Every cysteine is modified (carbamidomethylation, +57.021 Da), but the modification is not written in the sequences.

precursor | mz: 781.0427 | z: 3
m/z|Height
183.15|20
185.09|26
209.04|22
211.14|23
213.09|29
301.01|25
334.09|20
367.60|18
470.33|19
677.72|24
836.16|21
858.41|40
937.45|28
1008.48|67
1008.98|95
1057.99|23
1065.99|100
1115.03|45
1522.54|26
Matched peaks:
* 858.41 = y7
* 1008.48 = y18 2+
* 1065.99 = y19 2+
* 211.14 = b2
* 183.15 = a2
* 1008.98 = y18 2+ M+1
Call: LPDGSGVEACRDILEQNPNTR [0.60]; other [0.40]
Observed mass: 2340.106 Da

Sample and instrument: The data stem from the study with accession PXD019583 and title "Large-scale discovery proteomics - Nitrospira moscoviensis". Biological source: Nitrospira moscoviensis. Conditions of this sample: run type: fraction series; strain: M-1; genome: NZ_CP011801.1; material: cells; medium: NOB mineral salts medium with nitrite; setting: membrane bioreactor, steady state; extract: soluble protein fraction, high pH reversed-phase fractionated; fraction: high pH fraction 8. Proteolysis: trypsin. MS instrument: Q Exactive.